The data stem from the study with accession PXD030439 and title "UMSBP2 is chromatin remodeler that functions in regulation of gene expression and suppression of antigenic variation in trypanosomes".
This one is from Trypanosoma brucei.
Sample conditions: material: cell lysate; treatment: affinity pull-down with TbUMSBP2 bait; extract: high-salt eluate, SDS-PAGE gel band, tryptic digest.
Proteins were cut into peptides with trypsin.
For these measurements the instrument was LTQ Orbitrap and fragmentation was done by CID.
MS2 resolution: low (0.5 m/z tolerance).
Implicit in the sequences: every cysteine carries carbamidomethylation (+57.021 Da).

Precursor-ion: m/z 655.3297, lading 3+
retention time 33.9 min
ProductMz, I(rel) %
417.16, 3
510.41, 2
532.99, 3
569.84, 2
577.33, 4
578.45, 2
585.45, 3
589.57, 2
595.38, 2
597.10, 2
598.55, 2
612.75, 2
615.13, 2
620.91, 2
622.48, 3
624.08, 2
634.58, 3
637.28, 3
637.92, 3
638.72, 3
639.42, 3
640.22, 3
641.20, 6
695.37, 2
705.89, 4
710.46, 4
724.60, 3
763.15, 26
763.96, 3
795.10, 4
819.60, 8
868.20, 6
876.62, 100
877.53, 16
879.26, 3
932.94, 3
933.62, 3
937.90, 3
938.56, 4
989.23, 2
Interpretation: VINLDESELRAFCGNAR, 99%
Modifications: only the fixed ones | Theoretical neutral mass: 1962.9582 Da
Ion assignments:
* 417.16 = y4
* 532.99 = y9++
* 577.33 = y5
* 585.45 = b10++
* 763.15 = y13++
* 819.60 = y14++
* 876.62 = y15++
* 932.94 = y16++